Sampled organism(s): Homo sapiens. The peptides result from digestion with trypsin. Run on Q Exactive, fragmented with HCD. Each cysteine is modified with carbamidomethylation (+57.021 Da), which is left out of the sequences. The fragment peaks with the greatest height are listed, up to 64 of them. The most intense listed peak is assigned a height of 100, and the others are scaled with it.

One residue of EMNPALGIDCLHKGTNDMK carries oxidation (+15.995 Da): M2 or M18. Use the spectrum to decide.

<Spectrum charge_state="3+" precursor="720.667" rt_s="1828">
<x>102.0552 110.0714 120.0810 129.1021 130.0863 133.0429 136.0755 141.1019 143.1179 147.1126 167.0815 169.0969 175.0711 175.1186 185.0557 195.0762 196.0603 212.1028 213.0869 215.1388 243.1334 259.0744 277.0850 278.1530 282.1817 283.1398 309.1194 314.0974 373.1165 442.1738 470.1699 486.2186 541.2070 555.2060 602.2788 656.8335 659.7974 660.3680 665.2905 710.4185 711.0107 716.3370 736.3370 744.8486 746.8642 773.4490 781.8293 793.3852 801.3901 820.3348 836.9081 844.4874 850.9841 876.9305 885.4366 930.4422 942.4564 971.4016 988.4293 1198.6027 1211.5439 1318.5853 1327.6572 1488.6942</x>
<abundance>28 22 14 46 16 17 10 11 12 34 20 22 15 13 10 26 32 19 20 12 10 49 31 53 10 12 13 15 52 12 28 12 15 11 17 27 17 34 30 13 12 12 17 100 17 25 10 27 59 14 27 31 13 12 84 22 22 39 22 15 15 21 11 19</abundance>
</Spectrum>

ion(s): y13++ at 744.8486, y14++ at 801.3901 and y16++ at 885.4366 | fits: M2 | does not fit: M18. The site of modification is M2; the peptide is EM(ox)NPALGIDCLHKGTNDMK.

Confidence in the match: confident
Explained peaks: y1 +K (147.1126) | y2 +M (278.1530) | y6 (665.2905) | y7 +K (793.3852) | y8 +H (930.4422) | y10++ +CL (602.2788) | y11 +D (1318.5853) | y11++ (659.7974) | y12++ +I (716.3370) | y13 +G (1488.6942) | y13++ (744.8486) | y14++ +L (801.3901) | y15++ +A (836.9081) | y16++ +P (885.4366) | y17++ +N (942.4564) | b2 +EM(ox) (277.0850) | y1-H2O (129.1021) | y1-NH3 (130.0863) | y13-NH3++ (736.3370) | b2-CH4SO (213.0869) | b2-H2O (259.0744) | b3-H2O (373.1165) | b4-H2O (470.1699) | b5-H2O (541.2070) | a1 (102.0552) | PA-CO internal (141.1019) | PA internal (169.0969) | NP internal (212.1028) | PAL internal (282.1817) | NPA internal (283.1398) | immonium H (110.0714) | immonium C(cam) (133.0429)